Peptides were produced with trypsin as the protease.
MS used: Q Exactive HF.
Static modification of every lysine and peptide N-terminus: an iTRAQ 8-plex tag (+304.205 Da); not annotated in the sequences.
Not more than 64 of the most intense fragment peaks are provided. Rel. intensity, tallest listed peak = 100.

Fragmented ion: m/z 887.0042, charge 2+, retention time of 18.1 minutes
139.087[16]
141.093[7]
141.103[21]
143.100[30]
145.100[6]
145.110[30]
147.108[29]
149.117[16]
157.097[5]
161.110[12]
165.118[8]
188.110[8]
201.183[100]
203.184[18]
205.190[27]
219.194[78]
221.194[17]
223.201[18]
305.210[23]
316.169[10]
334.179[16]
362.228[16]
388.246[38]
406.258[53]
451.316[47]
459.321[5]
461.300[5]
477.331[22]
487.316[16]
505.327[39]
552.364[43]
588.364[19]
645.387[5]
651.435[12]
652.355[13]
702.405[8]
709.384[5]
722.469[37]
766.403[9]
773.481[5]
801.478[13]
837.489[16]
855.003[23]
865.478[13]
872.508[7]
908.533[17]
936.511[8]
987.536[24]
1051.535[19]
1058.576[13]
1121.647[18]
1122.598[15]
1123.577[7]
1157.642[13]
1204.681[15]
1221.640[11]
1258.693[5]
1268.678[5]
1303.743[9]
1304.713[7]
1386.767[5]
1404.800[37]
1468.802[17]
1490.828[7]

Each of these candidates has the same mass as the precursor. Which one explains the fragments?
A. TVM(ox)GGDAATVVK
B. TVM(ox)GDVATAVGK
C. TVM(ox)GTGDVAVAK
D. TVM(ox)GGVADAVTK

D (TVM(ox)GGVADAVTK). Matched b and y ions per candidate: 8 for A, 7 for B, 7 for C and 17 for D.

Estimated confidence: 0.99
Labelled peaks:
b1+ 406.26
y1+ 451.32
y2+ 552.36
b2+ 505.33
y4+ 722.47
b8-CH4SO+ 987.54
intact tag 305.21
p-CH4SO++ 855.00
a2+ 477.33
b8+ 1051.54
b3-CH4SO+ 588.36
y9+ 1121.65
y6+ 908.53
y5+ 837.49
b2-H2O+ 487.32
y10-CH4SO+ 1204.68
b10-CH4SO+ 1157.64
b6+ 865.48
b3+ 652.36
b6-CH4SO+ 801.48
b9-CH4SO+ 1058.58
y3+ 651.44
b10+ 1221.64
y11-CH4SO+ 1303.74
b5+ 766.40
b5-CH4SO+ 702.41
b7+ 936.51
b7-CH4SO+ 872.51
y10+ 1268.68
b11-CH4SO+ 1258.69
b4+ 709.38
b4-CH4SO+ 645.39